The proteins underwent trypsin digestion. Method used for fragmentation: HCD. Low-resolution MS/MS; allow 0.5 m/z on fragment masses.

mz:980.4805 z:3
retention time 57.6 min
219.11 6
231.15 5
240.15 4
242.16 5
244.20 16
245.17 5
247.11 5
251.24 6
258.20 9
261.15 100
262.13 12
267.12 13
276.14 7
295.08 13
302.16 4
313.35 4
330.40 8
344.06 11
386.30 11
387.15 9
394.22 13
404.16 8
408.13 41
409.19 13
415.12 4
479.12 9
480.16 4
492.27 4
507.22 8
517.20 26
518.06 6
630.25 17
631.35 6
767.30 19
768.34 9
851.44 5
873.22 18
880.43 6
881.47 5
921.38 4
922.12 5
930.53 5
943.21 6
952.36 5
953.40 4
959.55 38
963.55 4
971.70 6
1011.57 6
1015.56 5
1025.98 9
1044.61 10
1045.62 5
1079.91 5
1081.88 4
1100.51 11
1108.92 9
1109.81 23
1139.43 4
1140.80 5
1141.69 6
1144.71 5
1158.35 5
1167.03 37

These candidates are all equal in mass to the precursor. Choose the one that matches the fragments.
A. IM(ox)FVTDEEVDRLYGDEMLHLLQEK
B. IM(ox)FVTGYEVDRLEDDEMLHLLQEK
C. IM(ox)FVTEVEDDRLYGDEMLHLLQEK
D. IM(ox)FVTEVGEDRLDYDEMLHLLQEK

A, i.e. IM(ox)FVTDEEVDRLYGDEMLHLLQEK. Looking at matched b and y ions, we get 16 for A, 12 for B, 14 for C and 13 for D.

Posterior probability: 0.99
Fragment assignments:
  258.20 y2-H2O+
  261.15 b2+
  276.14 y2+
  404.16 y3+
  408.13 b3+
  409.19 b3+ iso1
  479.12 a4+
  507.22 b4+
  517.20 y4+
  518.06 y4+ iso1
  630.25 y5+
  631.35 y5+ iso1
  767.30 y6+
  768.34 y6+ iso1
  873.22 y14++
  880.43 y7+
  930.53 y15++
  1011.57 y8+
  1044.61 y17++
  1100.51 y18-NH3++ or y18-H2O++
  1108.92 y18++
  1167.03 y19++